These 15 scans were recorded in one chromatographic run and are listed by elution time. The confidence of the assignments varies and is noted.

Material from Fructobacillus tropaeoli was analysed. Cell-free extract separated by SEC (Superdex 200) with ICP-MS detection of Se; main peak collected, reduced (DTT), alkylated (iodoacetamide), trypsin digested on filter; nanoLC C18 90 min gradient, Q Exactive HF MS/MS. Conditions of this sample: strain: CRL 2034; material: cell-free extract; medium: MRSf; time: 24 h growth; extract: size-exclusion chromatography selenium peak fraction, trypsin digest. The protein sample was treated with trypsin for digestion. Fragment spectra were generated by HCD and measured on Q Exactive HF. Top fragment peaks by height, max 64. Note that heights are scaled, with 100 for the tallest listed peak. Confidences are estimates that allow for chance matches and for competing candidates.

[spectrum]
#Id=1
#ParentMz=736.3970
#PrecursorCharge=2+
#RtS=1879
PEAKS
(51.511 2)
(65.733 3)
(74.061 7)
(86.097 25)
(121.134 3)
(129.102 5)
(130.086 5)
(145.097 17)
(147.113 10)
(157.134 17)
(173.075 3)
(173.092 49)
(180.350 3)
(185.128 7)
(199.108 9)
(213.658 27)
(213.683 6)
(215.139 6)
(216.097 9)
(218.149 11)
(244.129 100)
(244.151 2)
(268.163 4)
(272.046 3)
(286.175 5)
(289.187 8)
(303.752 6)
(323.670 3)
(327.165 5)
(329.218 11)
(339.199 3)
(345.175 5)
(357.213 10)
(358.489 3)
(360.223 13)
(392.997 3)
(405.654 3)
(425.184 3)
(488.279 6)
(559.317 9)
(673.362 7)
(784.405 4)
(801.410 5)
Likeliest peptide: TAAITNVQNAQAAAK, near certain, 99%
Mass error: +0.3 ppm
Explained intensity: 78%
Explained peaks: 147.113 = y(1)+ +K; 218.149 = y(2)+ +A; 289.187 = y(3)+ +A; 360.223 = y(4)+ +A; 488.279 = y(5)+ +Q; 559.317 = y(6)+ +A; 673.362 = y(7)+ +N; 173.092 = b(2)+ +TA; 244.129 = b(3)+ +A; 357.213 = b(4)+ +I; 129.102 = y(1)-H2O+; 130.086 = y(1)-NH3+; 339.199 = b(4)-H2O+; 74.061 = a(1)+; 145.097 = a(2)+; 329.218 = a(4)+; 157.134 = internal AI-CO; 185.128 = internal AI; 215.139 = internal IT; 216.097 = internal TN; 268.163 = internal AIT-H2O; 286.175 = internal AIT; 86.097 = imm(L/I)

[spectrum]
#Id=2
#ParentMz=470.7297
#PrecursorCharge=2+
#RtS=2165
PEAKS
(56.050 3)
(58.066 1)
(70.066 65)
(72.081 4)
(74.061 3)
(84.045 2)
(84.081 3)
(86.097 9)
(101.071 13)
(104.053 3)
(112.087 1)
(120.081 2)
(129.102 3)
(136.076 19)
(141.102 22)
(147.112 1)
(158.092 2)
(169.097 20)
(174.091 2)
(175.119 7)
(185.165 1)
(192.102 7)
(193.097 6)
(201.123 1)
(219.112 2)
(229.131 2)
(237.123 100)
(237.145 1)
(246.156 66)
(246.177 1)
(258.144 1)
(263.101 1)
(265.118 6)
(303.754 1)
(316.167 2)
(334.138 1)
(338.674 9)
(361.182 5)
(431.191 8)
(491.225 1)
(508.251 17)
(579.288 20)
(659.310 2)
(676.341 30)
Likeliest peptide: TYPAFDAR, near certain, 99%
Mass error: -0.2 ppm
Explained intensity: 86%
Explained peaks: 175.119 = y(1)+ +R; 246.156 = y(2)+ +A; 361.182 = y(3)+ +D; 508.251 = y(4)+ +F; 579.288 = y(5)+ +A; 676.341 = y(6)+ +P; 338.674 = y(6)++; 265.118 = b(2)+ +TY; 158.092 = y(1)-NH3+; 229.131 = y(2)-NH3+; 491.225 = y(4)-NH3+; 659.310 = y(6)-NH3+; 74.061 = a(1)+; 237.123 = a(2)+; 141.102 = internal PA-CO; 169.097 = internal PA; 219.112 = internal AF; 263.101 = internal FD; 316.167 = internal PAF; 334.138 = internal AFD; 431.191 = internal PAFD; 70.066 = imm(P); 112.087 = imm(R-NH3); 120.081 = imm(F); 136.076 = imm(Y)

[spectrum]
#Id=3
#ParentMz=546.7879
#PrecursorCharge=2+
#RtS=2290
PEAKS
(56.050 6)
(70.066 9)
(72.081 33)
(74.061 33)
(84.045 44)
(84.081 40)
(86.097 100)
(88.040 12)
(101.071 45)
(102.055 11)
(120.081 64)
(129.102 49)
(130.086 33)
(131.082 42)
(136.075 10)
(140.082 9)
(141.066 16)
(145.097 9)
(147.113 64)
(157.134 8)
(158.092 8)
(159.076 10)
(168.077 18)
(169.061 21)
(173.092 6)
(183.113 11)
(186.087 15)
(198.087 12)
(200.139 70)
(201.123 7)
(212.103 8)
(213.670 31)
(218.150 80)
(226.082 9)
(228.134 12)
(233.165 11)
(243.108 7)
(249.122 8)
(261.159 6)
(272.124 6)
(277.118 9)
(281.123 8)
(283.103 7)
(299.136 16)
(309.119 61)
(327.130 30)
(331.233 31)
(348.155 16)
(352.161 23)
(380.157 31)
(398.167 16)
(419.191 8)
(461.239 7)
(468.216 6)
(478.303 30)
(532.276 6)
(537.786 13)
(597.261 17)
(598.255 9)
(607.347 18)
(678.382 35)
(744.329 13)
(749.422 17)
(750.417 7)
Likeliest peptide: NIDVTFQQK, very likely, 85%
Mass error: +0.1 ppm
Explained intensity: 43%
Explained peaks: 147.113 = y(1)+ +K; 750.417 = y(6)+; 228.134 = b(2)+ +NI; 129.102 = y(1)-H2O+; 130.086 = y(1)-NH3+; 200.139 = a(2)+; 537.786 = precursor-H2O++; 72.081 = imm(V); 74.061 = imm(T); 84.045 = imm(Q-NH3); 84.081 = imm(K-NH3); 86.097 = imm(L/I); 88.040 = imm(D); 101.071 = imm(Q); 120.081 = imm(F)

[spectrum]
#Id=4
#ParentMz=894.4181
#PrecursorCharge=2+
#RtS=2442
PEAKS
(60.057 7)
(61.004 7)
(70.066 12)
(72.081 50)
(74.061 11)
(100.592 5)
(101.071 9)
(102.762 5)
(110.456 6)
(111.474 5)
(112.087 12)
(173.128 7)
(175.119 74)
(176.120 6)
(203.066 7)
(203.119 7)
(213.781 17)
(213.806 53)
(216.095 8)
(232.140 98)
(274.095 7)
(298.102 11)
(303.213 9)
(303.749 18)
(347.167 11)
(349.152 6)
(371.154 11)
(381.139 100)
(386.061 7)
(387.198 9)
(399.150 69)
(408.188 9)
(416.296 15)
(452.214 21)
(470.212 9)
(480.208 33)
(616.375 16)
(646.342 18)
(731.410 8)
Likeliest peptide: [Gln->pyro-Glu]-QDATVSDEEVDAEIKR, very likely, 90%
Mass error: -0.3 ppm
Explained intensity: 55%
Explained peaks: 175.119 = y(1)+ +R; 303.213 = y(2)+ +K; 416.296 = y(3)+ +I; 616.375 = y(5)+ +AE; 298.102 = b(3)+ +[Gln->pyro-Glu]-QDA; 399.150 = b(4)+ +T; 381.139 = b(4)-H2O+; 480.208 = b(5)-H2O+; 371.154 = a(4)+; 203.066 = internal SD; 72.081 = imm(V); 74.061 = imm(T); 101.071 = imm(Q); 112.087 = imm(R-NH3); 176.120 = y(1)+ iso1

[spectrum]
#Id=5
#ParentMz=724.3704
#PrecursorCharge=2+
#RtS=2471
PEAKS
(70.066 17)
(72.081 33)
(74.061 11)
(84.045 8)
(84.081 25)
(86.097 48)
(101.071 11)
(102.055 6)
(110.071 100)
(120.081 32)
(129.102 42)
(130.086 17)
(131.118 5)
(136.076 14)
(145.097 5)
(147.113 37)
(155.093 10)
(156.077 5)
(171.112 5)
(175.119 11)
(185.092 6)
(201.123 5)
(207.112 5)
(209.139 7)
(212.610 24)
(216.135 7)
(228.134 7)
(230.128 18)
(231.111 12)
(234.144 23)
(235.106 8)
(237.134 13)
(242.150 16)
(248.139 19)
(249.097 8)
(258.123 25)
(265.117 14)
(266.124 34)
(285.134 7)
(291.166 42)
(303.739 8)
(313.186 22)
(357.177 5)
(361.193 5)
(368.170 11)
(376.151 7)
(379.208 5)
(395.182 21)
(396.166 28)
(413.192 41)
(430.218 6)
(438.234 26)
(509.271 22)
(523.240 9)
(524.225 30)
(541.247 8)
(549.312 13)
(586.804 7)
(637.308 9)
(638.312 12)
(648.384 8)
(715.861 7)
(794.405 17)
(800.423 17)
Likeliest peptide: QFHQIGVEAFGSK, near certain, 99%
Mass error: +0.5 ppm
Explained intensity: 72%
Explained peaks: 147.113 = y(1)+ +K; 234.144 = y(2)+ +S; 291.166 = y(3)+ +G; 438.234 = y(4)+ +F; 509.271 = y(5)+ +A; 638.312 = y(6)+ +E; 794.405 = y(8)+ +GV; 586.804 = y(11)++ +HQI; 413.192 = b(3)+ +QFH; 541.247 = b(4)+ +Q; 129.102 = y(1)-H2O+; 130.086 = y(1)-NH3+; 216.135 = y(2)-H2O+; 258.123 = b(2)-H2O+; 395.182 = b(3)-H2O+; 396.166 = b(3)-NH3+; 523.240 = b(4)-H2O+; 524.225 = b(4)-NH3+; 637.308 = b(5)-NH3+; 101.071 = a(1)+; 248.139 = a(2)+; 715.861 = precursor-NH3++; 171.112 = internal IG; 242.150 = internal QI; 266.124 = internal HQ; 285.134 = internal FH; 357.177 = internal GVEA; 379.208 = internal HQI; 72.081 = imm(V); 84.045 = imm(E-H2O); 84.081 = imm(K-NH3); 86.097 = imm(L/I); 102.055 = imm(E); 110.071 = imm(H); 120.081 = imm(F)

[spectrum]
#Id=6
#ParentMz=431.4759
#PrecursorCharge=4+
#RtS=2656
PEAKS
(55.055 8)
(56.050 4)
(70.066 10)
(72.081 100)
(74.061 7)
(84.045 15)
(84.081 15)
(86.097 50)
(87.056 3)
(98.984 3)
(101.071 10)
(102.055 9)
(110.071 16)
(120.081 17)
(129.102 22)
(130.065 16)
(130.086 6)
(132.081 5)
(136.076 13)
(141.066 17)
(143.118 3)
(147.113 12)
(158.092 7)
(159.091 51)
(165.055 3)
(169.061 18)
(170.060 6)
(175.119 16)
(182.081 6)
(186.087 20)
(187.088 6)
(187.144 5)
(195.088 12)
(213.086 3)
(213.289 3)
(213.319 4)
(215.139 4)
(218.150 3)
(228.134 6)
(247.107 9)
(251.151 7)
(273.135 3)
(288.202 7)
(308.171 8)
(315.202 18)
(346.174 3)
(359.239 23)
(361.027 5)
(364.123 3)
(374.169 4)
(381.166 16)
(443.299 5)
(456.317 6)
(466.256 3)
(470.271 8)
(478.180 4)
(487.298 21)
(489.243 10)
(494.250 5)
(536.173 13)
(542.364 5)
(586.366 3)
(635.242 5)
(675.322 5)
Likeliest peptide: QDHGDVWETLVKPAK, very likely, 90%
Mass error: +0.5 ppm
Explained intensity: 54%
Explained peaks: 147.113 = y(1)+ +K; 74.061 = y(1)++; 218.150 = y(2)+ +A; 315.202 = y(3)+ +P; 443.299 = y(4)+ +K; 542.364 = y(5)+ +V; 129.102 = y(1)-H2O+; 130.086 = y(1)-NH3+; 364.123 = b(3)-NH3+; 536.173 = b(5)-NH3+; 635.242 = b(6)-NH3+; 101.071 = a(1)+; 187.144 = internal TL-CO; 195.088 = internal HG; 215.139 = internal TL; 70.066 = imm(P); 72.081 = imm(V); 84.045 = imm(E-H2O); 84.081 = imm(K-NH3); 86.097 = imm(L/I); 102.055 = imm(E); 110.071 = imm(H); 159.091 = imm(W)

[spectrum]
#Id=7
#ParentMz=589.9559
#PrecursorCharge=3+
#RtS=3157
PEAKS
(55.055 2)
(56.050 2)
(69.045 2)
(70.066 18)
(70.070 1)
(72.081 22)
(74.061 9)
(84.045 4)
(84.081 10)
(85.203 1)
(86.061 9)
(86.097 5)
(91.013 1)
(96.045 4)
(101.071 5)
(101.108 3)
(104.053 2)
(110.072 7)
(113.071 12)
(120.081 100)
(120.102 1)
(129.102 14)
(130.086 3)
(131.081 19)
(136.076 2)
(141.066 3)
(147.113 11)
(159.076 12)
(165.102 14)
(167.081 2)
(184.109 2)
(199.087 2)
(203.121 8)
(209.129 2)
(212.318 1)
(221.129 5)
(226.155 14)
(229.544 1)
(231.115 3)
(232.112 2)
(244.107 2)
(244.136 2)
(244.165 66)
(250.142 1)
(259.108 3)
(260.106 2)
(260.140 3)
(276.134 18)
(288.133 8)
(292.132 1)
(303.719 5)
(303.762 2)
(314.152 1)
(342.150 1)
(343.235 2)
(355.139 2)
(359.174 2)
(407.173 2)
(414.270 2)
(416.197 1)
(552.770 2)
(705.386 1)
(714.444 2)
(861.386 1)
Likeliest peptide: GTFQMVFDHYQAVPK, near certain, 99%
Mass error: +0.5 ppm
Explained intensity: 80%
Explained peaks: 147.113 = y(1)+ +K; 74.061 = y(1)++; 244.165 = y(2)+ +P; 343.235 = y(3)+ +V; 414.270 = y(4)+ +A; 705.386 = y(6)+ +YQ; 552.770 = y(9)++ +FDH; 159.076 = b(2)+ +GT; 129.102 = y(1)-H2O+; 130.086 = y(1)-NH3+; 226.155 = y(2)-H2O+; 141.066 = b(2)-H2O+; 288.133 = b(3)-H2O+; 416.197 = b(4)-H2O+; 131.081 = a(2)+; 203.121 = internal MV-CO; 231.115 = internal MV; 232.112 = internal QM-CO; 260.106 = internal QM; 276.134 = internal FQ; 359.174 = internal QMV; 407.173 = internal FQM; 70.066 = imm(P); 72.081 = imm(V); 84.045 = imm(Q-NH3); 84.081 = imm(K-NH3); 101.071 = imm(Q); 101.108 = imm(K); 104.053 = imm(M); 110.072 = imm(H); 120.081 = imm(F); 136.076 = imm(Y)

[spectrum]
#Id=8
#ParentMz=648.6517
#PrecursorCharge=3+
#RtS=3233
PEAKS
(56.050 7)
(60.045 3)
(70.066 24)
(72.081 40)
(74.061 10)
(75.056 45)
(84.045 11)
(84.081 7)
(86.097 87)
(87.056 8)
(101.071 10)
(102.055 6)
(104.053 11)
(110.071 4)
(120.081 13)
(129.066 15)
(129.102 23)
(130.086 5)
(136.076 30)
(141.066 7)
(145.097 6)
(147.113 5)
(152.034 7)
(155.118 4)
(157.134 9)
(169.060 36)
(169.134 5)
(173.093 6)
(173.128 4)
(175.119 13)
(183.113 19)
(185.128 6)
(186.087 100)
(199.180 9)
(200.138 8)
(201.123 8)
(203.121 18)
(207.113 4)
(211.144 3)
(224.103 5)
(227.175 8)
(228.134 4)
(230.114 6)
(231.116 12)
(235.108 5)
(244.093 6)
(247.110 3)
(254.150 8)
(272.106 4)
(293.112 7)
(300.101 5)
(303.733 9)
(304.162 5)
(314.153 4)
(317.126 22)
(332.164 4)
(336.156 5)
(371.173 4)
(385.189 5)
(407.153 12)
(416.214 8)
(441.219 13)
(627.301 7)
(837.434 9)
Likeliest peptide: GQMVTAYENIPLWHER, very likely, 90%
Mass error: -1.4 ppm
Explained intensity: 72%
Explained peaks: 175.119 = y(1)+ +R; 304.162 = y(2)+ +E; 441.219 = y(3)+ +H; 627.301 = y(4)+ +W; 314.153 = y(4)++; 837.434 = y(6)+ +PL; 186.087 = b(2)+ +GQ; 317.126 = b(3)+ +M; 169.060 = b(2)-NH3+; 300.101 = b(3)-NH3+; 145.097 = internal TA-CO; 173.093 = internal TA; 173.128 = internal VT-CO; 183.113 = internal VT-H2O; 200.138 = internal NI-CO; 201.123 = internal VT; 203.121 = internal MV-CO; 207.113 = internal AY-CO; 211.144 = internal IP; 228.134 = internal NI; 231.116 = internal MV; 235.108 = internal AY; 244.093 = internal EN; 293.112 = internal YE; 332.164 = internal MVT; 336.156 = internal TAY; 407.153 = internal YEN; 70.066 = imm(P); 72.081 = imm(V); 74.061 = imm(T); 84.045 = imm(E-H2O); 86.097 = imm(L/I); 87.056 = imm(N); 101.071 = imm(Q); 102.055 = imm(E); 104.053 = imm(M); 110.071 = imm(H); 136.076 = imm(Y)

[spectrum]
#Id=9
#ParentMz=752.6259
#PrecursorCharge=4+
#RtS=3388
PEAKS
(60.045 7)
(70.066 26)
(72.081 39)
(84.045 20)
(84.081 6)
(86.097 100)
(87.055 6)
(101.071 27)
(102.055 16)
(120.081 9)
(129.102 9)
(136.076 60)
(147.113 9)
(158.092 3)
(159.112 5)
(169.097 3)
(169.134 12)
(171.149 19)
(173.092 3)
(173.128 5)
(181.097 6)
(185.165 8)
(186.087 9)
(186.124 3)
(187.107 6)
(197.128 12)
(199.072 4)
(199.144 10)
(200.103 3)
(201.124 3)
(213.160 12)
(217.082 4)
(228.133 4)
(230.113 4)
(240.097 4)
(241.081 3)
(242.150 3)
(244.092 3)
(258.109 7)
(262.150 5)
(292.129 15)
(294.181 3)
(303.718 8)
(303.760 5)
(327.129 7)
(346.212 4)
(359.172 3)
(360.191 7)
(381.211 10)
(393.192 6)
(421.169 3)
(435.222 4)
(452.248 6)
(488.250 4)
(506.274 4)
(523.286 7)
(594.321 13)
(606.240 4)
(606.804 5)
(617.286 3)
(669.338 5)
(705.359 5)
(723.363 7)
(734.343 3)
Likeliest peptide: GKDEHLGIQAYPVYQESLANAEAAASFK, very likely, 90%
Mass error: +0.7 ppm
Explained intensity: 79%
Explained peaks: 147.113 = y(1)+ +K; 294.181 = y(2)+ +F; 381.211 = y(3)+ +S; 452.248 = y(4)+ +A; 523.286 = y(5)+ +A; 262.150 = y(5)++; 594.321 = y(6)+ +A; 723.363 = y(7)+ +E; 186.124 = b(2)+ +GK; 606.804 = b(11)++; 129.102 = y(1)-H2O+; 435.222 = y(4)-NH3+; 705.359 = y(7)-H2O+; 169.097 = b(2)-NH3+; 158.092 = internal AN-CO; 169.134 = internal PV-CO; 173.128 = internal SL-CO; 186.087 = internal AN; 197.128 = internal PV; 199.072 = internal ES-H2O; 200.103 = internal QA; 201.124 = internal SL; 217.082 = internal ES; 230.113 = internal AAS; 240.097 = internal QE-H2O; 242.150 = internal IQ; 258.109 = internal QE; 292.129 = internal YQ; 360.191 = internal YPV; 421.169 = internal YQE; 488.250 = internal PVYQ; 60.045 = imm(S); 70.066 = imm(P); 72.081 = imm(V); 84.045 = imm(E-H2O); 84.081 = imm(K-NH3); 86.097 = imm(L/I); 87.055 = imm(N); 101.071 = imm(Q); 102.055 = imm(E); 120.081 = imm(F); 136.076 = imm(Y)

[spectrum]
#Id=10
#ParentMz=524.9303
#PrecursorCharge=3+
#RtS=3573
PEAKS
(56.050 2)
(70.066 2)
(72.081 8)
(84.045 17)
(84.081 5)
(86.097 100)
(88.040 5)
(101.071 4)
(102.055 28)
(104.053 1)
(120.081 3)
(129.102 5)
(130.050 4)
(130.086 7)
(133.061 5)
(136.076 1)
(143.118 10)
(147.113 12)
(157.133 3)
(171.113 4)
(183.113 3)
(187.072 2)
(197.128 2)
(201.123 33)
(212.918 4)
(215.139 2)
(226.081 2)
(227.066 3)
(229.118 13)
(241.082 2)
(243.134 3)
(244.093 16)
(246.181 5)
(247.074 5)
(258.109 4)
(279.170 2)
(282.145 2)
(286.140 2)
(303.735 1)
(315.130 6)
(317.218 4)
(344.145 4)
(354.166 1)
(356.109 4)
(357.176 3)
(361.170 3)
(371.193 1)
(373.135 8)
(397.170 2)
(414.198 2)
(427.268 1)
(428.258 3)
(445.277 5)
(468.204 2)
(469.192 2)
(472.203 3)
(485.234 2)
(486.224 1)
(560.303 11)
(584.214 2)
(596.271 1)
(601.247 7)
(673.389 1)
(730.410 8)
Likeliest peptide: DLDQELEGLDQAVK, near certain, 99%
Mass error: +0.8 ppm
Explained intensity: 84%
Explained peaks: 147.113 = y(1)+ +K; 246.181 = y(2)+ +V; 317.218 = y(3)+ +A; 445.277 = y(4)+ +Q; 560.303 = y(5)+ +D; 673.389 = y(6)+ +L; 730.410 = y(7)+ +G; 229.118 = b(2)+ +DL; 344.145 = b(3)+ +D; 472.203 = b(4)+ +Q; 601.247 = b(5)+ +E; 129.102 = y(1)-H2O+; 130.086 = y(1)-NH3+; 427.268 = y(4)-H2O+; 584.214 = b(5)-NH3+; 88.040 = a(1)+; 201.123 = a(2)+; 143.118 = internal GL-CO; 171.113 = internal GL; 187.072 = internal EG; 215.139 = internal EL-CO; 243.134 = internal EL; 244.093 = internal DQ; 258.109 = internal QE; 286.140 = internal GLD; 315.130 = internal DQA; 357.176 = internal LDQ; 371.193 = internal QEL; 373.135 = internal DQE; 414.198 = internal GLDQ; 72.081 = imm(V); 84.045 = imm(E-H2O); 84.081 = imm(K-NH3); 86.097 = imm(L/I); 101.071 = imm(Q); 102.055 = imm(E)

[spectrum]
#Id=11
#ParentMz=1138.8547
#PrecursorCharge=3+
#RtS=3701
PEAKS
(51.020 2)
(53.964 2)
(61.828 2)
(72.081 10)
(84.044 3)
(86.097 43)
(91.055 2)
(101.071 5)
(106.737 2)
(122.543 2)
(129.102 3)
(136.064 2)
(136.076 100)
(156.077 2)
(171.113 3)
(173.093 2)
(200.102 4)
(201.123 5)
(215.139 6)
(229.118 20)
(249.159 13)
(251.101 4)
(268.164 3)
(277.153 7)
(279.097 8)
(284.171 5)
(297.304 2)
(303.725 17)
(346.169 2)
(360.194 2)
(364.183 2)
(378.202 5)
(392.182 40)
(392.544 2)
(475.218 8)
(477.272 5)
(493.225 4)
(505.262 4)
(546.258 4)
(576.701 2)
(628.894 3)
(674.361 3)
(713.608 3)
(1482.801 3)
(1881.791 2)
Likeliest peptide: IDYLTADEEDNYIVAQANTELEDDGSFVHK, toss-up, 60%
Explained peaks: 284.171 = y(2)+ +HK; 674.361 = y(6)+; 229.118 = b(2)+ +ID; 392.182 = b(3)+ +Y; 505.262 = b(4)+ +L; 129.102 = y(1)-H2O+; 201.123 = a(2)+; 364.183 = a(3)+; 477.272 = a(4)+; 171.113 = internal VA; 173.093 = internal TA; 200.102 = internal AQ; 215.139 = internal LT; 249.159 = internal YL-CO; 251.101 = internal DY-CO; 277.153 = internal YL; 279.097 = internal DY; 360.194 = internal YLT-H2O; 378.202 = internal YLT; 493.225 = internal DYLT; 72.081 = imm(V); 84.044 = imm(E-H2O); 86.097 = imm(L/I); 101.071 = imm(Q); 136.076 = imm(Y)

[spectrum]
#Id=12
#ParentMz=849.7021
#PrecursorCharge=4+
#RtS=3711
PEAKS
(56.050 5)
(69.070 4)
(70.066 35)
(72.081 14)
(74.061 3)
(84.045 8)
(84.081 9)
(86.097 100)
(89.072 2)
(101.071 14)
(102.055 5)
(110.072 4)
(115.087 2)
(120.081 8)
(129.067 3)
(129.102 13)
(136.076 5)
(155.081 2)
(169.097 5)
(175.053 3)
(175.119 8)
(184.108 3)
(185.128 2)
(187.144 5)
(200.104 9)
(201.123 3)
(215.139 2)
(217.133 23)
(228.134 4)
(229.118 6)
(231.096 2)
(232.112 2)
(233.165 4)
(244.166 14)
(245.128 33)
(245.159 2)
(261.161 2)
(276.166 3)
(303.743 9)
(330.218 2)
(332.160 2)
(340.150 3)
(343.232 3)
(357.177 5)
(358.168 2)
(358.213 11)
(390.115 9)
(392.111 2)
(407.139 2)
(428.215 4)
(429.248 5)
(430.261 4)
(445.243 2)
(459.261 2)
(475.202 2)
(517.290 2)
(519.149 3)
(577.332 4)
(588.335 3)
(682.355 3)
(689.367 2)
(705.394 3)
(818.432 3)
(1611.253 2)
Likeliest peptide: KTLSSATEAQIDLPFIASGDQGPLHLQTSLTR, very likely, 90%
Mass error: +1.8 ppm
Explained intensity: 53%
Explained peaks: 175.119 = y(1)+ +R; 276.166 = y(2)+ +T; 577.332 = y(5)+ +TSL; 705.394 = y(6)+ +Q; 343.232 = b(3)+ +KTL; 430.261 = b(4)+ +S; 517.290 = b(5)+ +S; 588.335 = b(6)+ +A; 818.432 = b(8)+ +TE; 445.243 = b(9)++ +A; 459.261 = y(4)-NH3+; 357.177 = internal QID; 358.213 = internal LPF; 428.215 = internal AQID; 429.248 = internal PFIA; 70.066 = imm(P); 74.061 = imm(T); 84.045 = imm(E-H2O); 84.081 = imm(K-NH3); 86.097 = imm(L/I); 101.071 = imm(Q); 102.055 = imm(E); 110.072 = imm(H); 120.081 = imm(F)

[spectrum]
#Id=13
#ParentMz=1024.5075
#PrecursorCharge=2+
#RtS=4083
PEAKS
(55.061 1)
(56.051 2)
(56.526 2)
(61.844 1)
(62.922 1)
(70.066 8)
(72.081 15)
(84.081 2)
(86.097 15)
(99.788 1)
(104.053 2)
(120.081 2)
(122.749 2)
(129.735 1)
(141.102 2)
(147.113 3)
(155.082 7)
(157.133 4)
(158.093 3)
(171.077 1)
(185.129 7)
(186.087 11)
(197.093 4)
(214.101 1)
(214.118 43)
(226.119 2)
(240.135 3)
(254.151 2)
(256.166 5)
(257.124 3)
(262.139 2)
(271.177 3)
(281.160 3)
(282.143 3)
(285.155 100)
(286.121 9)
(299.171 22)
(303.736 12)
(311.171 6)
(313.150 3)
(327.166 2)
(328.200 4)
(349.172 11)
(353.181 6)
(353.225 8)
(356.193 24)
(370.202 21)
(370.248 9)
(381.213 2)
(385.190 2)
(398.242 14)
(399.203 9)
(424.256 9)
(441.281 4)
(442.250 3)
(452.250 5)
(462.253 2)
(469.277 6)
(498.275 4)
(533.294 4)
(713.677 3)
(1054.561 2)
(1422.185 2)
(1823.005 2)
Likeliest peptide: VNAIAPGMIVSDMTDALSDK, very likely, 90%
Mass error: +1.9 ppm
Explained intensity: 70%
Explained peaks: 147.113 = y(1)+ +K; 262.139 = y(2)+ +D; 349.172 = y(3)+ +S; 462.253 = y(4)+ +L; 533.294 = y(5)+ +A; 214.118 = b(2)+ +VN; 285.155 = b(3)+ +A; 398.242 = b(4)+ +I; 469.277 = b(5)+ +A; 197.093 = b(2)-NH3+; 381.213 = b(4)-NH3+; 452.250 = b(5)-NH3+; 370.248 = a(4)+; 441.281 = a(5)+; 155.082 = internal PG; 157.133 = internal AI-CO; 158.093 = internal NA-CO; 185.129 = internal AI; 186.087 = internal NA; 226.119 = internal APG; 256.166 = internal AIA; 286.121 = internal PGM; 299.171 = internal NAI; 399.203 = internal PGMI; 498.275 = internal PGMIV; 70.066 = imm(P); 72.081 = imm(V); 84.081 = imm(K-NH3); 86.097 = imm(L/I); 104.053 = imm(M)

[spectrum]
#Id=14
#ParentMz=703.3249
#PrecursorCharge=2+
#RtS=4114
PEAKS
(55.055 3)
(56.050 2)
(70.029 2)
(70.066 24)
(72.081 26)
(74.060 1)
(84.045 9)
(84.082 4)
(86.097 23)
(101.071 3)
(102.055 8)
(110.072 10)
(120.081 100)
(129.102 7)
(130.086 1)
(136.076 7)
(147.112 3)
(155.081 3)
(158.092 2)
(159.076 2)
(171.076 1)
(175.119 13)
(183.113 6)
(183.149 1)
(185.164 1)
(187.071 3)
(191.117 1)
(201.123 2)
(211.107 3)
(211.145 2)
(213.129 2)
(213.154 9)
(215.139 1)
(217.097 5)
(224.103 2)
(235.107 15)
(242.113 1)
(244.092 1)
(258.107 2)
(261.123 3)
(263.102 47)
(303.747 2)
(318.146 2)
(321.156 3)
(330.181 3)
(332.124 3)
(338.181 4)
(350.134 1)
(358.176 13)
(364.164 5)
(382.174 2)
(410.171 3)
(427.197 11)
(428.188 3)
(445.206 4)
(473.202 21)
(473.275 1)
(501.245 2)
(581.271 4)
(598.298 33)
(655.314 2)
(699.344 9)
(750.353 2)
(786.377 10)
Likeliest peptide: [Gln->pyro-Glu]-QVFDFSTPYYR, near certain, 99%
Mass error: +0.2 ppm
Explained intensity: 74%
Explained peaks: 175.119 = y(1)+ +R; 338.181 = y(2)+ +Y; 501.245 = y(3)+ +Y; 598.298 = y(4)+ +P; 699.344 = y(5)+ +T; 786.377 = y(6)+ +S; 211.107 = b(2)+ +[Gln->pyro-Glu]-QV; 358.176 = b(3)+ +F; 473.202 = b(4)+ +D; 158.092 = y(1)-NH3+; 321.156 = y(2)-NH3+; 581.271 = y(4)-NH3+; 84.045 = a(1)+; 183.113 = a(2)+; 330.181 = a(3)+; 445.206 = a(4)+; 217.097 = internal FS-H2O; 235.107 = internal FS; 261.123 = internal PY; 263.102 = internal FD; 332.124 = internal DFS-H2O; 350.134 = internal DFS; 410.171 = internal FDF; 70.066 = imm(P); 72.081 = imm(V); 74.060 = imm(T); 101.071 = imm(Q); 120.081 = imm(F); 136.076 = imm(Y)

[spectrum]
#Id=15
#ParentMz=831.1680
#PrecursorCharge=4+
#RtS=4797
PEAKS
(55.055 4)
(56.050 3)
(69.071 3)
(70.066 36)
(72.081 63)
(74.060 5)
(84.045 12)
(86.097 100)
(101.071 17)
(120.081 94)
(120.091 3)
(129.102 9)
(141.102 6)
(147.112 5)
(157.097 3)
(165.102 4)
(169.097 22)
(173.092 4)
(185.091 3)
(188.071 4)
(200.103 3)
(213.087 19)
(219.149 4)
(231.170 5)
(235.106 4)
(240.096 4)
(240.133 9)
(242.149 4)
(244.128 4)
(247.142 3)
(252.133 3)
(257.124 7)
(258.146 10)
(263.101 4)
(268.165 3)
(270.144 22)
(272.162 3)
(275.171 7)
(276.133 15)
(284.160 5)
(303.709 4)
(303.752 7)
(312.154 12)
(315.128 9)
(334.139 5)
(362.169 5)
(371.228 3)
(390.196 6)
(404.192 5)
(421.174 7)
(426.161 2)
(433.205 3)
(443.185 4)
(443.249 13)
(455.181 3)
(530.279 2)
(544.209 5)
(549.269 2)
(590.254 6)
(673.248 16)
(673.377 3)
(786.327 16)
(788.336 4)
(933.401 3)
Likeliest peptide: MADLDEIFQQADFVVSALPATPSTTGLIDQK, toss-up, 60%
Explained peaks: 147.112 = y(1)+ +K; 74.060 = y(1)++; 275.171 = y(2)+ +Q; 390.196 = y(3)+ +D; 673.377 = y(6)+ +GLI; 530.279 = y(10)++; 788.336 = b(7)+; 129.102 = y(1)-H2O+; 258.146 = y(2)-NH3+; 141.102 = internal PA-CO; 157.097 = internal PS-CO; 169.097 = internal PA; 173.092 = internal AT; 185.091 = internal PS; 200.103 = internal QA; 219.149 = internal FV-CO; 235.106 = internal DF-CO; 247.142 = internal FV; 252.133 = internal PAT-H2O; 257.124 = internal QQ; 263.101 = internal DF; 270.144 = internal PAT; 272.162 = internal SAL; 276.133 = internal FQ; 315.128 = internal QAD; 334.139 = internal ADF; 362.169 = internal DFV; 371.228 = internal VSAL; 404.192 = internal FQQ; 433.205 = internal ADFV; 443.185 = internal QQAD; 70.066 = imm(P); 72.081 = imm(V); 84.045 = imm(E-H2O); 86.097 = imm(L/I); 101.071 = imm(Q); 120.081 = imm(F)